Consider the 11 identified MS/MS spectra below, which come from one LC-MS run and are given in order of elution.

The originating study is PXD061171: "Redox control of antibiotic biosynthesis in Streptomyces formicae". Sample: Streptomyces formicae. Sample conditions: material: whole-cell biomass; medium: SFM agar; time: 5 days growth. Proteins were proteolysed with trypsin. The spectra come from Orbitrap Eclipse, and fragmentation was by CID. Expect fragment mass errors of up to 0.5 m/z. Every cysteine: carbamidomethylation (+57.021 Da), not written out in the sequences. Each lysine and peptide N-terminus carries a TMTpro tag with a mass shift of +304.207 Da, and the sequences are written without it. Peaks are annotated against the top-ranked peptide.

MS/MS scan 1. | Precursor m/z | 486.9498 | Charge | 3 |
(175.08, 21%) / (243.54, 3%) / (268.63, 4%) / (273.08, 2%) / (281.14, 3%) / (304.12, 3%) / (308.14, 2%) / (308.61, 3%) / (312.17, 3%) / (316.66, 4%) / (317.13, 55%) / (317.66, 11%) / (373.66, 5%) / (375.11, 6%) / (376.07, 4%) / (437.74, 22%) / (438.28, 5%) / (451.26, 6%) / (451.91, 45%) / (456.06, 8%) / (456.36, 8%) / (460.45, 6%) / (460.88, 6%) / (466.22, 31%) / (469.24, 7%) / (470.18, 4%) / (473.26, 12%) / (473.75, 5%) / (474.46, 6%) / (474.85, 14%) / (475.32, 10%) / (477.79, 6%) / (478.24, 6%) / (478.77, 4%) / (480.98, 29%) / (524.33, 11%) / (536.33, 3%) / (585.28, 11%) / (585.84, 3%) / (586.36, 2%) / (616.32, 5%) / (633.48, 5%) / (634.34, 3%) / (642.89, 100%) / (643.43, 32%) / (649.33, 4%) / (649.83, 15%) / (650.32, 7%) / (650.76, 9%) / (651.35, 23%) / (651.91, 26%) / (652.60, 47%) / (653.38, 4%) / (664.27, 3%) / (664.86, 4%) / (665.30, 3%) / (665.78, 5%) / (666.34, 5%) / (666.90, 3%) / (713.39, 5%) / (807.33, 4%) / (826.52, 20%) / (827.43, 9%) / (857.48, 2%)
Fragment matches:
* 175.08 = y1
* 317.13 = b3^2+
* 437.74 = b5^2+
* 480.98 = parent-H2O^3+
* 585.28 = y5 or b8^2+
* 616.32 = b3-NH3
* 633.48 = b3
* 642.89 = b9^2+
* 713.39 = y6
* 826.52 = y7
* 827.43 = y7 isotope
Match: RGDLQVPVDR - very strong
Modifications: only the fixed ones | Matched intensity: 38% | Protein's organism: Streptomyces formicae | Residues whose order the peaks leave open: R1-D3, V6-D9

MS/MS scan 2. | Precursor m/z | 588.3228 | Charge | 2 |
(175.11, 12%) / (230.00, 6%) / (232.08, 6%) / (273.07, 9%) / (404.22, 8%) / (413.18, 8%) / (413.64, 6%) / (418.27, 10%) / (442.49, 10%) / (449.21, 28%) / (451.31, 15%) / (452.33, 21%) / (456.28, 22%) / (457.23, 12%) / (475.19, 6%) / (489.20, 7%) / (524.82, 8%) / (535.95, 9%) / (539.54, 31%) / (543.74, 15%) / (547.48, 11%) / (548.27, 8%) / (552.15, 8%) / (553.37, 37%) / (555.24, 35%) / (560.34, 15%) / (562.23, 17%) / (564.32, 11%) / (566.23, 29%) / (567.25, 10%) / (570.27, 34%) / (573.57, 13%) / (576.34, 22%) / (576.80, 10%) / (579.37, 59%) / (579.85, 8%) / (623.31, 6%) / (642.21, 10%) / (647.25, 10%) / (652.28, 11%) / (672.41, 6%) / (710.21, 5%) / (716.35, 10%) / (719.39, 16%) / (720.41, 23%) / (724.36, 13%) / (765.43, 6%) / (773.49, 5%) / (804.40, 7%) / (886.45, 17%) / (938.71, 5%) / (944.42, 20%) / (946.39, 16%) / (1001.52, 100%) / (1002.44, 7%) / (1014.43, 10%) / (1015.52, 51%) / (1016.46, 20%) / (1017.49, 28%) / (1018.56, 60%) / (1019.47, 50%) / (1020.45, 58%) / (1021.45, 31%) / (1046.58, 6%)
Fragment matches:
* 175.11 = y1
* 273.07 = y2-NH3
* 452.33 = b1
* 553.37 = b2
* 579.37 = parent-H2O^2+
* 623.31 = y5
* 716.35 = b3
* 724.36 = y6
* 773.49 = b4
* 886.45 = b5
* 1001.52 = b6
* 1002.44 = b6 isotope
Match: FTYGLDR - very strong
Modifications: only the fixed ones | Matched intensity: 25% | Protein's organism: Streptomyces formicae | Residues whose order the peaks leave open: none

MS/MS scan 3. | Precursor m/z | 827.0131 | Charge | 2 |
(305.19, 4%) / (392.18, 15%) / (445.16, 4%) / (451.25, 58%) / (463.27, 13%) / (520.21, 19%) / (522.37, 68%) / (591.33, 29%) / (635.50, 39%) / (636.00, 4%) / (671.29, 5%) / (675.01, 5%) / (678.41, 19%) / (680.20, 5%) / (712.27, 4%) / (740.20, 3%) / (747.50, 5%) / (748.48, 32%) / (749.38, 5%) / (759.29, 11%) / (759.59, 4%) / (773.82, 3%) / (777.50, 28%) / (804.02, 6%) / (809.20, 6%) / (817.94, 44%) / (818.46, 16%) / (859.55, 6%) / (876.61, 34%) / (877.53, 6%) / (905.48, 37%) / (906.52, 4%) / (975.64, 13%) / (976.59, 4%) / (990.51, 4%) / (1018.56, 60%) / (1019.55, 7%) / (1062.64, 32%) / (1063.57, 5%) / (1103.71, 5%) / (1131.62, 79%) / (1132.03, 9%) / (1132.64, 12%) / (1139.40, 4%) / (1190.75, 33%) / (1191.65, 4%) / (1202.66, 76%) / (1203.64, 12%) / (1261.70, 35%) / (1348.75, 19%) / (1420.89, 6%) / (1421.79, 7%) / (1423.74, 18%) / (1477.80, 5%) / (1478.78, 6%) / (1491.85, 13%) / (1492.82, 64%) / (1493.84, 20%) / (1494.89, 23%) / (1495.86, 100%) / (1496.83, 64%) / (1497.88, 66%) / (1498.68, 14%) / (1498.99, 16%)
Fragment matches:
* 392.18 = b1
* 445.16 = b2-H2O
* 451.25 = y1
* 463.27 = b2
* 520.21 = b3
* 522.37 = y2
* 591.33 = b4
* 635.50 = y3
* 678.41 = b5
* 748.48 = y4
* 759.29 = b6-H2O
* 777.50 = b6
* 817.94 = parent-H2O^2+
* 859.55 = y5-NH3
* 876.61 = y5
* 905.48 = b7
* 906.52 = b7 isotope
* 975.64 = y6
* 976.59 = y6 isotope
* 990.51 = a8
* 1018.56 = b8
* 1019.55 = b8 isotope
* 1062.64 = y7
* 1063.57 = y7 isotope
* 1103.71 = a9
* 1131.62 = b9
* 1190.75 = y9
* 1191.65 = y9 isotope
* 1202.66 = b10
* 1203.64 = b10 isotope
* 1261.70 = y10
Match: SAGASVQLLAK - very strong
Modifications: only the fixed ones | Matched intensity: 60% | Protein's organism: Streptomyces formicae | Residues whose order the peaks leave open: none

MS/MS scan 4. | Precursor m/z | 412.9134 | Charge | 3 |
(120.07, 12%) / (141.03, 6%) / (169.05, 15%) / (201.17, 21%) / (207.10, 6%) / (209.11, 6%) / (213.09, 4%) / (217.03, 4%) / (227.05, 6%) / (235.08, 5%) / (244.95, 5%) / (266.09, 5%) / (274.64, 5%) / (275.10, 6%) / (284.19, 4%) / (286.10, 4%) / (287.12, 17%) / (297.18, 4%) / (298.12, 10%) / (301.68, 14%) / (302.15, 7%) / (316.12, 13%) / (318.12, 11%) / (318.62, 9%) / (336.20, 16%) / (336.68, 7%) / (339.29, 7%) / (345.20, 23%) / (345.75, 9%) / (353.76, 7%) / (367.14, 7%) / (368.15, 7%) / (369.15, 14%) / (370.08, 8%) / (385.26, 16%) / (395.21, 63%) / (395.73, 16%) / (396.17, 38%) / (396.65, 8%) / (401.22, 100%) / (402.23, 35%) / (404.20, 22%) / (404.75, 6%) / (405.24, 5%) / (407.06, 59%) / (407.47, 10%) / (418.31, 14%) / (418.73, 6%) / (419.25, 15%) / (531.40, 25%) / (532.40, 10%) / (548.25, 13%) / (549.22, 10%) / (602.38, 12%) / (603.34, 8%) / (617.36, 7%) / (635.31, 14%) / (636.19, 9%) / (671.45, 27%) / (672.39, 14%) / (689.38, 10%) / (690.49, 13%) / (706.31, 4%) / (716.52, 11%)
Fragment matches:
* 120.07 = imm(F)
* 201.17 = y3^2+
* 274.64 = y4^2+
* 287.12 = y2-NH3
* 318.12 = y5^2+
* 336.20 = b4-H2O^2+
* 353.76 = y6^2+
* 401.22 = y3
* 402.23 = y3 isotope
* 407.06 = parent-H2O^3+
* 418.31 = b1
* 419.25 = b5^2+
* 531.40 = b2
* 532.40 = b2 isotope
* 548.25 = y4
* 602.38 = b3
* 635.31 = y5
* 671.45 = b4-H2O
* 672.39 = b4-H2O isotope
* 689.38 = b4
* 706.31 = y6
Match: IIASFPER - very strong
Modifications: only the fixed ones | Matched intensity: 49% | Protein's organism: Streptomyces formicae | Residues whose order the peaks leave open: P6-R8

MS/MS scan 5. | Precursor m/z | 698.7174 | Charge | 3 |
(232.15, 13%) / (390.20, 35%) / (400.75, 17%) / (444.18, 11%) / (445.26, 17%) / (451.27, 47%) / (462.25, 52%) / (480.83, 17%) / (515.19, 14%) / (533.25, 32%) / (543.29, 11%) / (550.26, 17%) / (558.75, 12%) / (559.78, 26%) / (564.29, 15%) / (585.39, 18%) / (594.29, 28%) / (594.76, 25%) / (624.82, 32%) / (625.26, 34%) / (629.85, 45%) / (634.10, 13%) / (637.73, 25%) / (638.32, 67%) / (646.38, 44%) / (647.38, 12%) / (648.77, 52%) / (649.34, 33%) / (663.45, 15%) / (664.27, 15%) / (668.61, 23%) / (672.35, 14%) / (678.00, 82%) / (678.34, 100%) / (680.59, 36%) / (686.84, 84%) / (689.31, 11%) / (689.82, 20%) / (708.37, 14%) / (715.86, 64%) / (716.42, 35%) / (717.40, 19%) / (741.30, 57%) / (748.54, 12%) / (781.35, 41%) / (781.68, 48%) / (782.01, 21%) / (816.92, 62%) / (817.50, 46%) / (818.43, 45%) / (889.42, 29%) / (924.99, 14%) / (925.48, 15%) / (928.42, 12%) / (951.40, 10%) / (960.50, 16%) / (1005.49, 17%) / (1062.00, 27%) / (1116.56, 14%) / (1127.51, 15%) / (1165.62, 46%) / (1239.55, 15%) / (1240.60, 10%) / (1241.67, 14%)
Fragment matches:
* 444.18 = y4-H2O
* 462.25 = y4
* 515.19 = y5-H2O or b2-H2O
* 533.25 = y5 or b2
* 558.75 = y12-H2O^2+
* 559.78 = b9^2+
* 594.29 = b10-H2O^2+ or y13-H2O^2+
* 629.85 = b11-H2O^2+ or y14-H2O^2+
* 646.38 = b3 or y6
* 680.59 = b12-H2O^2+
* 689.82 = b12^2+
* 715.86 = b13-H2O^2+ or y16-H2O^2+
* 717.40 = y7
* 781.35 = y17^2+ or b14^2+
* 816.92 = b15^2+
* 818.43 = y8 or b5
* 889.42 = y9 or b6
* 925.48 = b17^2+
* 960.50 = b7 or b18^2+
* 1116.56 = y12-H2O
Match: VELTAAAGTSATALADTAR - strong
Modifications: only the fixed ones | Matched intensity: 33% | Protein's organism: Streptomyces formicae | Residues whose order the peaks leave open: V1-T9, S10-T12, A13-A15, D16-T17, A18-R19

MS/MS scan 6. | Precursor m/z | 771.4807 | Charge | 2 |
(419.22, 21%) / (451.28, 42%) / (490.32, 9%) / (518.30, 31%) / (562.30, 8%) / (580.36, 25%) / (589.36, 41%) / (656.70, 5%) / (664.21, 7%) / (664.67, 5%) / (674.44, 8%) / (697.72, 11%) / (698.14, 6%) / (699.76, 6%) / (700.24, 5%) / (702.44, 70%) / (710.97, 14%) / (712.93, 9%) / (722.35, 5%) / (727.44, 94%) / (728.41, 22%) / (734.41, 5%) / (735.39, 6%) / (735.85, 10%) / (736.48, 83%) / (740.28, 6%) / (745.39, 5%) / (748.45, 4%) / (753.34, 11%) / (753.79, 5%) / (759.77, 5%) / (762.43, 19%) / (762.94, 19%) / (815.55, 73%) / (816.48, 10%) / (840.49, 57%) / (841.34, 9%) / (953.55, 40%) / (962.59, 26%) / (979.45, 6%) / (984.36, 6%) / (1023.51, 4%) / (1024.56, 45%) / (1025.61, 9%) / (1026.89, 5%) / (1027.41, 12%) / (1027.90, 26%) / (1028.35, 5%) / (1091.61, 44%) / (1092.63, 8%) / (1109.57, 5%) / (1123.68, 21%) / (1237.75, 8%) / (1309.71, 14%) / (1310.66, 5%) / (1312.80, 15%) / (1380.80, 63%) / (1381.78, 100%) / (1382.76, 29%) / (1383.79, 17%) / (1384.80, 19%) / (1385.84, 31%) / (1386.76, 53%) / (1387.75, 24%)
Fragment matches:
* 419.22 = b1
* 451.28 = y1
* 490.32 = a2
* 518.30 = b2
* 580.36 = y2
* 589.36 = b3
* 674.44 = a4
* 702.44 = b4
* 727.44 = y3
* 728.41 = y3 isotope
* 762.43 = parent-H2O^2+
* 815.55 = b5
* 816.48 = b5 isotope
* 840.49 = y4
* 841.34 = y4 isotope
* 953.55 = y5
* 962.59 = b6
* 1024.56 = y6
* 1025.61 = y6 isotope
* 1091.61 = b7
* 1092.63 = b7 isotope
* 1123.68 = y7
Match: NVALIFEK - very strong
Modifications: only the fixed ones | Matched intensity: 51% | Protein's organism: Streptomyces formicae | Residues whose order the peaks leave open: none

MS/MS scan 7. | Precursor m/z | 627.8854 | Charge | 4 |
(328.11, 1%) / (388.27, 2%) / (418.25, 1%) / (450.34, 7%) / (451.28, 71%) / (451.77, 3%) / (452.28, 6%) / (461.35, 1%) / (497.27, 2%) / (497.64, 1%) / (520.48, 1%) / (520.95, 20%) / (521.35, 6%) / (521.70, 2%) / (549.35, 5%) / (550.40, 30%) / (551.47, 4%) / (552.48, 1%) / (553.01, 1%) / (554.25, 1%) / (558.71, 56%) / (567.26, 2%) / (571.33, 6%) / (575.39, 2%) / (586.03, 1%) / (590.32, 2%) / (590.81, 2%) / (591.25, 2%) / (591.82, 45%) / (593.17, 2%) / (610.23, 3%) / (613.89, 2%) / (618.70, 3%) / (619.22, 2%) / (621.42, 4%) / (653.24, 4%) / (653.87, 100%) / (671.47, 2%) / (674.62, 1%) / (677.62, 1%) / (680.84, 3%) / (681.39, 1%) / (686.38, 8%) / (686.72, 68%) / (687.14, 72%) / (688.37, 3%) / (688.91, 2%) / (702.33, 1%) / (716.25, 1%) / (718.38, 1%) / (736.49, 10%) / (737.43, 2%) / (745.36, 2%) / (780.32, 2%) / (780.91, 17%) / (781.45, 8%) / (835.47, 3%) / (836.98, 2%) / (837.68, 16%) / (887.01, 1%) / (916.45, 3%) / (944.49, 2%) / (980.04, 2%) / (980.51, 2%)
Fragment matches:
* 451.28 = y1
* 550.40 = y2
* 551.47 = y2 isotope
* 621.42 = y3
* 736.49 = y4
* 745.36 = b8^2+
* 780.91 = b9^2+
* 835.47 = y5
* 837.68 = b10^2+
* 944.49 = b12^2+
Match: KAIEEPVNAIVDAVK - very strong
Modifications: only the fixed ones | Matched intensity: 25% | Protein's organism: Streptomyces formicae | Residues whose order the peaks leave open: K1-N8

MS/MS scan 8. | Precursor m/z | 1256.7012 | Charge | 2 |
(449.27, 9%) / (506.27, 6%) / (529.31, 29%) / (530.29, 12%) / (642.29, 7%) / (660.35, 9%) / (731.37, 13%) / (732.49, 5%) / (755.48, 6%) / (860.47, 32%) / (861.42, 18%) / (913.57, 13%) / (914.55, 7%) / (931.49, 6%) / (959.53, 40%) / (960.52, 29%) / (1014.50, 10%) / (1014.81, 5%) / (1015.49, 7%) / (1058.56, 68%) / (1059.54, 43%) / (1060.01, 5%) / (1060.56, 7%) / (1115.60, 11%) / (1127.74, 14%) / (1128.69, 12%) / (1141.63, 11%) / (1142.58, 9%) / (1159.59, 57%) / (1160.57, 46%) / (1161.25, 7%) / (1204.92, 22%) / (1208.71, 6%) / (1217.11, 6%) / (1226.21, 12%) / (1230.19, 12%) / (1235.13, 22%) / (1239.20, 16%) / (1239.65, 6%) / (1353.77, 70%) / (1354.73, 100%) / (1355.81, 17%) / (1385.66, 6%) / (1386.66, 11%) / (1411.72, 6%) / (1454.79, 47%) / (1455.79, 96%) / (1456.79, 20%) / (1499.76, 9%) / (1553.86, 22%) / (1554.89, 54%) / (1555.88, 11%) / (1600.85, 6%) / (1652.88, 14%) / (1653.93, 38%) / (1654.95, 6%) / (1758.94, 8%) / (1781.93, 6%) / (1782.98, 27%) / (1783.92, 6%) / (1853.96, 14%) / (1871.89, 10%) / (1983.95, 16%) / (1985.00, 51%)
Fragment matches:
* 449.27 = b2
* 506.27 = b3
* 529.31 = y5
* 530.29 = y5 isotope
* 660.35 = b5
* 731.37 = b6
* 732.49 = b6 isotope
* 755.48 = y7
* 860.47 = b7
* 861.42 = b7 isotope
* 913.57 = y9
* 914.55 = y9 isotope
* 931.49 = a8
* 959.53 = b8
* 960.52 = b8 isotope
* 1014.50 = y10
* 1058.56 = b9
* 1059.54 = b9 isotope
* 1127.74 = y11
* 1128.69 = y11 isotope
* 1141.63 = b10-H2O
* 1142.58 = b10-H2O isotope
* 1159.59 = b10
* 1160.57 = b10 isotope
* 1353.77 = y13
* 1385.66 = b12
* 1454.79 = y14
* 1553.86 = y15
* 1652.88 = y16
* 1781.93 = y17
* 1983.95 = b18
Match: GSGPGAEVVTPELTGTLLPGVTR - very strong
Modifications: only the fixed ones | Matched intensity: 52% | Protein's organism: Streptomyces formicae | Residues whose order the peaks leave open: G1-S2, P4-G5, P11-E12, G15-T16, P19-R23

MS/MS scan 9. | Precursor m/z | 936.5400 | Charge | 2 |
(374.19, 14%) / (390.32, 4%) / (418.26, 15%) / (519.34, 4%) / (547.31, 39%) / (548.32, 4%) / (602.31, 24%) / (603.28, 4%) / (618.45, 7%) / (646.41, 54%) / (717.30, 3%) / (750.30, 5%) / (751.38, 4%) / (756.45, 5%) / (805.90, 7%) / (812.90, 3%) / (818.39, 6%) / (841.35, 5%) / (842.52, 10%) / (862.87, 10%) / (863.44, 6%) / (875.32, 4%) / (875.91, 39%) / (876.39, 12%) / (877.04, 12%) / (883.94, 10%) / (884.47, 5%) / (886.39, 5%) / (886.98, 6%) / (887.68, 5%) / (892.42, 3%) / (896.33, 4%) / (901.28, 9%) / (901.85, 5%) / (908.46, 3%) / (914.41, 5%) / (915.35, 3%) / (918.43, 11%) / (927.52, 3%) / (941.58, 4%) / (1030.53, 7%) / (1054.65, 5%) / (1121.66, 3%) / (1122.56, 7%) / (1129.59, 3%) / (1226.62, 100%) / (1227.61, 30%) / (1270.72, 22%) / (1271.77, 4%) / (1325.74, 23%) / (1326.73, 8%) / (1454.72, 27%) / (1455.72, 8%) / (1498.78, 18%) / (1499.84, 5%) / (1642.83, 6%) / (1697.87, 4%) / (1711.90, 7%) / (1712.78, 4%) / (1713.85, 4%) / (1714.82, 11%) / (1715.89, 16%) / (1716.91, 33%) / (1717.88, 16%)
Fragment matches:
* 374.19 = y3
* 390.32 = a1
* 418.26 = b1
* 519.34 = a2
* 547.31 = b2
* 548.32 = b2 isotope
* 602.31 = y5
* 603.28 = y5 isotope
* 618.45 = a3
* 646.41 = b3
* 717.30 = y6
* 818.39 = y7
* 842.52 = b5
* 914.41 = y8-NH3
* 915.35 = y8-NH3 isotope
* 927.52 = parent-H2O^2+
* 941.58 = b6
* 1030.53 = y9
* 1054.65 = b7
* 1129.59 = y10
* 1226.62 = y11
* 1227.61 = y11 isotope
* 1270.72 = b9
* 1271.77 = b9 isotope
* 1325.74 = y12
* 1326.73 = y12 isotope
* 1454.72 = y13
* 1455.72 = y13 isotope
* 1498.78 = b11
* 1499.84 = b11 isotope
* 1697.87 = b13
Match: LEVPVVLTDIDQAR - very strong
Modifications: only the fixed ones | Matched intensity: 62% | Protein's organism: Streptomyces formicae | Residues whose order the peaks leave open: I10-D11, Q12-A13

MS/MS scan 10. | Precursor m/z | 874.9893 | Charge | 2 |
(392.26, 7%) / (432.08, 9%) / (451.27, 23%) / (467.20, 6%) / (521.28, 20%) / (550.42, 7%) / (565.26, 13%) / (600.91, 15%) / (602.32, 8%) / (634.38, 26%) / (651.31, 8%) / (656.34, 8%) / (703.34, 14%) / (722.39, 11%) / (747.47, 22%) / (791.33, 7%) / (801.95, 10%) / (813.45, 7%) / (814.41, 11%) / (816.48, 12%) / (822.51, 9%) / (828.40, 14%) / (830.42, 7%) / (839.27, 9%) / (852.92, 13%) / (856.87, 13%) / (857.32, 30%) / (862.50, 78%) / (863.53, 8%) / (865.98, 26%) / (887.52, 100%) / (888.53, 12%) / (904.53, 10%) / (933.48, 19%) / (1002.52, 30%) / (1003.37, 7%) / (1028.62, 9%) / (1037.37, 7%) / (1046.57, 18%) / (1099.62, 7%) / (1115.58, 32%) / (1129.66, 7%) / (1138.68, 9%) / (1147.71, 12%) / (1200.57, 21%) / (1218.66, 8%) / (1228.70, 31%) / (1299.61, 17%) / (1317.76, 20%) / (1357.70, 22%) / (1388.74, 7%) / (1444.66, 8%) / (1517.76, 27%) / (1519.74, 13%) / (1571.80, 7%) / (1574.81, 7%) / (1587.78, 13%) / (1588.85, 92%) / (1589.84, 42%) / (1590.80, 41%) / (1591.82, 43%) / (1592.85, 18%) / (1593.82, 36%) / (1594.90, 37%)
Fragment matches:
* 392.26 = b1
* 432.08 = y4
* 521.28 = b2
* 602.32 = y6
* 634.38 = b3
* 703.34 = y7
* 747.47 = b4
* 816.48 = y8
* 862.50 = b5
* 863.53 = b5 isotope
* 865.98 = parent-H2O^2+
* 887.52 = y9
* 888.53 = y9 isotope
* 933.48 = b6
* 1002.52 = y10
* 1003.37 = y10 isotope
* 1028.62 = b7-H2O
* 1046.57 = b7
* 1115.58 = y11
* 1129.66 = b8-H2O
* 1147.71 = b8
* 1218.66 = b9
* 1228.70 = y12
* 1317.76 = b10
* 1357.70 = y13
* 1388.74 = b11
* 1517.76 = b12
* 1574.81 = b13
Match: SELLDALTAVAEGR - strong
Modifications: only the fixed ones | Matched intensity: 48% | Residues whose order the peaks leave open: none

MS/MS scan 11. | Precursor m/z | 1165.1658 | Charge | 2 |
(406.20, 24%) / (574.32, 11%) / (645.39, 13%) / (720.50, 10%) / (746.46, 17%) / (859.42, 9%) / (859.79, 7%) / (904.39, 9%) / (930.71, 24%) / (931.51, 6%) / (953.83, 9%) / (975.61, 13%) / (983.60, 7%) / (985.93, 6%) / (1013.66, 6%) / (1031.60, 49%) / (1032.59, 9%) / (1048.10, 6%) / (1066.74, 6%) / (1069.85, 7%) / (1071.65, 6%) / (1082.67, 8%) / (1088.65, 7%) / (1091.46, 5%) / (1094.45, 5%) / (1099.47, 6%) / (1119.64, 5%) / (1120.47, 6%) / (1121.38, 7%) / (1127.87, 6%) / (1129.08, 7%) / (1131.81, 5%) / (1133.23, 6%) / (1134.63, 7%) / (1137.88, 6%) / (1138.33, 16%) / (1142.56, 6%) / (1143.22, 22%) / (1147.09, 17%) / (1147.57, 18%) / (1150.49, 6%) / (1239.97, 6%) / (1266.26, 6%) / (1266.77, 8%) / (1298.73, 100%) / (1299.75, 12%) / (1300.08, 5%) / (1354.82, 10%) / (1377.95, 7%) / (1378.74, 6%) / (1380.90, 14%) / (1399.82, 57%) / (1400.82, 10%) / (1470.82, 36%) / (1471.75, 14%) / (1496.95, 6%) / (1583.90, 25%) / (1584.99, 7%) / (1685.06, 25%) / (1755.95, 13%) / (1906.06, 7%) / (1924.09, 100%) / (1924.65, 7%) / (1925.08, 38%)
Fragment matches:
* 406.20 = b1
* 574.32 = b3
* 645.39 = b4
* 720.50 = y7
* 746.46 = b5
* 859.42 = b6
* 904.39 = y9
* 930.71 = b7
* 953.83 = y20-H2O^2+
* 975.61 = y10
* 1013.66 = b8-H2O
* 1031.60 = b8
* 1032.59 = b8 isotope
* 1071.65 = y11-NH3
* 1088.65 = y11
* 1298.73 = y13
* 1299.75 = y13 isotope
* 1354.82 = b11
* 1399.82 = y14
* 1400.82 = y14 isotope
* 1470.82 = y15
* 1471.75 = y15 isotope
* 1496.95 = b13
* 1583.90 = y16
* 1584.99 = y16 isotope
* 1685.06 = y17
* 1755.95 = y18
* 1906.06 = y20-H2O
* 1924.09 = y20
Match: TPAATLATPLLAALCAGGTVR - very strong
Modifications: only the fixed ones | Matched intensity: 67% | Protein's organism: Streptomyces formicae | Residues whose order the peaks leave open: P2-A3, P9-L10, C15-R21